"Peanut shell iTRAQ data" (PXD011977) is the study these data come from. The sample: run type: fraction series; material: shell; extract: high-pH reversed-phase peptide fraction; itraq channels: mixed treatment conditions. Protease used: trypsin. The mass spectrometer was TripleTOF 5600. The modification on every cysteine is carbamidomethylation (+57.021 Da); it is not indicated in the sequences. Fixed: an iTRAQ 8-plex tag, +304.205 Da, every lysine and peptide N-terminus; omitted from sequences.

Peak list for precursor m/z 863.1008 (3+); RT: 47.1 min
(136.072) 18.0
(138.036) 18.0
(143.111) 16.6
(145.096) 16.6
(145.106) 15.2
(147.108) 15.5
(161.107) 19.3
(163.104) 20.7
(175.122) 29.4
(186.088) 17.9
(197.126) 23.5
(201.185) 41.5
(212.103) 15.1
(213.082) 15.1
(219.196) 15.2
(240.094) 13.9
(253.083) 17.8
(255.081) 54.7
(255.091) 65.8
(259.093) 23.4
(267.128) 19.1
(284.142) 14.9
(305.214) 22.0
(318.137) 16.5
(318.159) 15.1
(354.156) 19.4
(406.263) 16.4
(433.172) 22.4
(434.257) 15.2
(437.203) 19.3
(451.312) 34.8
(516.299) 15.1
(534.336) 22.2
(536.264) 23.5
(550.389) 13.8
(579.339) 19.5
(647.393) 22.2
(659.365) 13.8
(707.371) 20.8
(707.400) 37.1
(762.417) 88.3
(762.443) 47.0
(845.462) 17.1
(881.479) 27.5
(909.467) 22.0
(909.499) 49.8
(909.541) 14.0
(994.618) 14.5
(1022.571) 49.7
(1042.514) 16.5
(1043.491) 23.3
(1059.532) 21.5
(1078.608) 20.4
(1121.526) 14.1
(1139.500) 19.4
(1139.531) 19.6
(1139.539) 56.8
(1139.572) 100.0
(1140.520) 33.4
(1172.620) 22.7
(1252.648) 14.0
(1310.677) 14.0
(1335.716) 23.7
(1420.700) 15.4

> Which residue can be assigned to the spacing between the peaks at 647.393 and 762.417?
Delta = 115.024; match: aspartate (D) (residue mass 115.027).

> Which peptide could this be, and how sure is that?
TQLDFLQQGLPGYDQFGISR (prob. 0.99)

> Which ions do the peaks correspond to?
y1 (175.122), intact tag (305.214), b1 (406.263), PGYD internal (433.172), b2-H2O (516.299), b2 (534.336), y5 (579.339), b3 (647.393), y6 (707.371), b4 (762.417), b5 (909.499), b6 (1022.571), y9 (1042.514), y10-H2O (1121.526), y10 (1139.539), y11 (1252.648), b9 (1335.716), y13-NH3 (1420.700)

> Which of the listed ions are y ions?
y1, y5, y6, y9, y10 and y11.

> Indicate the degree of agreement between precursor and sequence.
With a calculated m/z of 863.1201, the error comes to -22.4 ppm.

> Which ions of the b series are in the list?
b1, b2, b3, b4, b5, b6 and b9.